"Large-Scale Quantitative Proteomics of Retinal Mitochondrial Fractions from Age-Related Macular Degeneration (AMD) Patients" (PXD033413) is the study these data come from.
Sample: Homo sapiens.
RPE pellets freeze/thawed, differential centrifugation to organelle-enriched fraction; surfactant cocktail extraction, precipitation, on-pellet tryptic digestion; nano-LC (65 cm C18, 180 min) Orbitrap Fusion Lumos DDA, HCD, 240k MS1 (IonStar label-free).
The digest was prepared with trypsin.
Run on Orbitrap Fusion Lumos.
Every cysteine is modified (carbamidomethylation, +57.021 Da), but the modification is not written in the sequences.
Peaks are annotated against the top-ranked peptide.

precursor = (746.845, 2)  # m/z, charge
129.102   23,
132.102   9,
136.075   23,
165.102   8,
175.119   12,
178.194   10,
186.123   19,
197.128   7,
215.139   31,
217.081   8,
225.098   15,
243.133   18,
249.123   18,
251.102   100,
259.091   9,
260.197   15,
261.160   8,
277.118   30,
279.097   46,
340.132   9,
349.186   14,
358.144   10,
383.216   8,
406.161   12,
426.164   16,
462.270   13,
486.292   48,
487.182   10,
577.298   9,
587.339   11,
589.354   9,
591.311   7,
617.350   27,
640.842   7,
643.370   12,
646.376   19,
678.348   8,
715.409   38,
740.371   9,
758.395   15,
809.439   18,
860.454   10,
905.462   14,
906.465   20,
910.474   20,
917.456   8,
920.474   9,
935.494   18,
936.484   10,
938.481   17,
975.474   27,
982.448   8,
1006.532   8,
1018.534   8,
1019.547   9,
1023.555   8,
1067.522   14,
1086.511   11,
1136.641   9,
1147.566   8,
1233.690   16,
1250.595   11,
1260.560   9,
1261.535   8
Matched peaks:
* 132.102 = y1
* 136.075 = Imm-Y
* 215.139 = y2-18
* 251.102 = a2
* 279.097 = b2
* 349.186 = int YGK
* 406.161 = int FEE
* 426.164 = b3
* 462.270 = int YGKI
* 589.354 = y5
* 646.376 = y6
* 809.439 = y7
* 920.474 = y8-18
* 938.481 = y8
* 1067.522 = y9
Leading candidate: DYFEEYGKIDTI
Match confidence: 0.99
Mods: none; Calculated monoisotopic mass: 1491.6769 Da; Protein match: Heterogeneous nuclear ribonucleoproteins A2/B1 (HNRNPA2B1, P22626); Protein positions: 130-141; Protein's organism: Homo sapiens; Specificity: one end was not made by the enzyme